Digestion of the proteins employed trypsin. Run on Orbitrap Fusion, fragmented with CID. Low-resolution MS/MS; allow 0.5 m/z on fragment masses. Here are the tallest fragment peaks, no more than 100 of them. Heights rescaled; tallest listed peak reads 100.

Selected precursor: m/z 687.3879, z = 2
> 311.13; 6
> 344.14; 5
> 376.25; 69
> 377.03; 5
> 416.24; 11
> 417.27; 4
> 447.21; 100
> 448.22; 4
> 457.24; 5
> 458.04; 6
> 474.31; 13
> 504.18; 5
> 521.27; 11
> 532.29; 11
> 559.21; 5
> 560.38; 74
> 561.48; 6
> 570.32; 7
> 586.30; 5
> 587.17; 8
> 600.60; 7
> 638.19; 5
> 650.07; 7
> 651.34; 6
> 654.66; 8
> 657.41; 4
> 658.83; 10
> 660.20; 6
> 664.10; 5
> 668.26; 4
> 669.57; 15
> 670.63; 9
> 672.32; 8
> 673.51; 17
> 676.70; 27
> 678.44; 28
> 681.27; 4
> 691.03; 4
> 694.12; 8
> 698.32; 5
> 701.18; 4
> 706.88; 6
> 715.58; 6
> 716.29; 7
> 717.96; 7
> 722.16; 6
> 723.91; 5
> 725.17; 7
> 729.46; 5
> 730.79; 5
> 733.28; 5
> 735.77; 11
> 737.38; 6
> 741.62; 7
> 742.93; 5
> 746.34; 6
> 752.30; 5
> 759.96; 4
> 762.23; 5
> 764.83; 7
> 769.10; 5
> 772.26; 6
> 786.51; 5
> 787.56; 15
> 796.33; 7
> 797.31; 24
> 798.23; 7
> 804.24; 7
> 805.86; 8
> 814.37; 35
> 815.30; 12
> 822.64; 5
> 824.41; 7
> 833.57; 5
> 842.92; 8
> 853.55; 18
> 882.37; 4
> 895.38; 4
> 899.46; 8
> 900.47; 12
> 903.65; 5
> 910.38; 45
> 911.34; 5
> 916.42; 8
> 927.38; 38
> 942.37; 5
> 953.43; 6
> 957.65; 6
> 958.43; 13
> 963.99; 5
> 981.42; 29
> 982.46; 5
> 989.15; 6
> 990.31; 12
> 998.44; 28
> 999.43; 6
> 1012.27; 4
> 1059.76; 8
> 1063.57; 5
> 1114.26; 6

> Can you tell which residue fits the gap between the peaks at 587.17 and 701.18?
The interval measures 114.01 and matches asparagine (N), residue mass 114.04.

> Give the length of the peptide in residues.
Its length is 9 residues.

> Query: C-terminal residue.
Lysine, symbol K.

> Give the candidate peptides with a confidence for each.
FYFENLLAK[TMT6plex] [99%]

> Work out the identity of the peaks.
y1	376.25
y2	447.21
y3	560.38
y4	673.51
y5	787.56
y7	1063.57
y7++	532.29
b2	311.13
b4	587.17
b5	701.18
b6	814.37
b7	927.38
b8	998.44
b6-H2O	796.33
b6-NH3	797.31
b7-NH3	910.38
b8-NH3	981.42
a7 or y6-NH3	899.46
prec-H2O++	678.44
y2 iso1	448.22
y3 iso1	561.48
b6-NH3 iso1	798.23
b6 iso1	815.30
b7-NH3 iso1	911.34
b8-NH3 iso1	982.46
b8 iso1	999.43

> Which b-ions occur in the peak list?
b2, b4, b5, b6, b7 and b8.

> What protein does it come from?
Calcium/calmodulin-dependent protein kinase type II subunit beta (CAMK2B, Q13554), residues 585 to 593.

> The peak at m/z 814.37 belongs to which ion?
The peak at m/z 814.37 is b6: the first 6 residues (FYFENL), charge 1+.